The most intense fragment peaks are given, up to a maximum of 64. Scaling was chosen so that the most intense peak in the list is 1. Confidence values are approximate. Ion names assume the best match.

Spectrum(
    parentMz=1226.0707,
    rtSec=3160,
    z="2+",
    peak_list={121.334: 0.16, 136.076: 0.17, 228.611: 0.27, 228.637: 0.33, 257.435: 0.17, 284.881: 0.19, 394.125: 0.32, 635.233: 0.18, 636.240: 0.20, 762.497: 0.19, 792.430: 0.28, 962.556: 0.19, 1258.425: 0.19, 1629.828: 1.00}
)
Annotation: y7 = 792.430 | y9 +AV = 962.556 | y14 = 1629.828 | b3 +DDY = 394.125 | b5 +LE = 636.240 | Imm-Y = 136.076
Best hit: DDYLEWPEYFMAVAFLSAQR
Est. probability: 90%
Other possibilities: none found
Mods: none
Formula: C115H159N25O33S
Intensity explained: 56%
Backbone bonds with an ion: 5 of 19
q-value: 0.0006
From protein: Deoxycytidylate deaminase (DCTD, P32321)
Residues: 10-29
Observed mass: 2450.127 Da
Order not shown by the fragments: D1-Y3, L4-E5, P7-M11, A12-V13, A14-R20

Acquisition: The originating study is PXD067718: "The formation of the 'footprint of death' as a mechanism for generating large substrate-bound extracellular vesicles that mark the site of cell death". Sample: Homo sapiens. A431 cells treated with ABT-737 plus S63845; FOOD enriched in situ by PBS washes and trypsin/EDTA, lysed; SDS-PAGE, 10 bands per lane, in-gel trypsin digestion; nano-LC C18, Orbitrap Eclipse, positive DDA, HCD. Recorded for this sample: strain: A431; treatment: BH3-mimetic cocktail (ABT-737 plus S63845); dose: 2.5 µM ABT-737, 0.5 µM S63845. Proteolytic enzyme: trypsin. The fragmentation method was HCD, and the measurements were made on Orbitrap Eclipse.